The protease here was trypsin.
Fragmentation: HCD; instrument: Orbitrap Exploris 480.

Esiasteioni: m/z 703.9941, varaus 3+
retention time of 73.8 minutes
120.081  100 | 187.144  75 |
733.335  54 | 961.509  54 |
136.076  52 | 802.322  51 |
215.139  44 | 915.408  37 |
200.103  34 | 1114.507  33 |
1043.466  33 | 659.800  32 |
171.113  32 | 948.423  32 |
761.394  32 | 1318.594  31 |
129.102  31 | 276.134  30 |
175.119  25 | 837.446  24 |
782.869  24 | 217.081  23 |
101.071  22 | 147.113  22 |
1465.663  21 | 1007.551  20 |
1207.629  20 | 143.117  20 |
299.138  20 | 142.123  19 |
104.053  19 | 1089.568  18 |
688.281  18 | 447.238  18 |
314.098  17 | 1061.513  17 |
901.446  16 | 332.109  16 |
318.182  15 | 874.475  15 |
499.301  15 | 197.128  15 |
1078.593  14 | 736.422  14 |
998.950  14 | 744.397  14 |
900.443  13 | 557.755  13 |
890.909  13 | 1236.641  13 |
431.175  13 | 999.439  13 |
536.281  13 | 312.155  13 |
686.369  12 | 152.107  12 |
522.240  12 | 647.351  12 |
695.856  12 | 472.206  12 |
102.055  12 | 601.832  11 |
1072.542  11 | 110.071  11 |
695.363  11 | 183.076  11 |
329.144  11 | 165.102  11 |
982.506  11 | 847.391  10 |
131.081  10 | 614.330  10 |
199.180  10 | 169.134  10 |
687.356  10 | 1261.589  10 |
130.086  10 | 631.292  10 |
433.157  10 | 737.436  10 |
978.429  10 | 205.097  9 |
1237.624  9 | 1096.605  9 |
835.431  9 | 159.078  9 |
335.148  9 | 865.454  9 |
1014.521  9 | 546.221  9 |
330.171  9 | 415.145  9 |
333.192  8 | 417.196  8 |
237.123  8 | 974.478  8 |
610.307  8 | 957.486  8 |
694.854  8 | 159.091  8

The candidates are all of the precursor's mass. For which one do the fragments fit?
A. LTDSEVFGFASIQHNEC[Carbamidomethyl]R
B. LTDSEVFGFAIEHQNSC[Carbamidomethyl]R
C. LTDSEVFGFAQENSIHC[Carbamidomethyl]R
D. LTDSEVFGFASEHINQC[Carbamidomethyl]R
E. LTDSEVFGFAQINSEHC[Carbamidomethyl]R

LTDSEVFGFAQINSEHC[Carbamidomethyl]R, labeled E.

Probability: 99%
Explained peaks: y1+ 175.119, y2+ 335.148, y3+ 472.206, y5+ 688.281, y6+ 802.322, y7+ 915.408, y8+ 1043.466, y8++ 522.240, y9+ 1114.507, y9++ 557.755, y10+ 1261.589, y10++ 631.292, y11+ 1318.594, y11++ 659.800, y12+ 1465.663, y12++ 733.335, y13++ 782.869, y14++ 847.391, y15++ 890.909, y16++ 948.423, y17++ 998.950, b2+ 215.139, b3+ 330.171, b4+ 417.196, b2-H2O+ 197.128, b3-H2O+ 312.155, a2+ 187.144, AQ internal 200.103, FG internal 205.097, TD internal 217.081, GFA internal 276.134, DSE-H2O internal 314.098, DSE internal 332.109, DSEV internal 431.175, TDSE internal 433.157, imm. Q 101.071, imm. E 102.055, imm. H 110.071, imm. F 120.081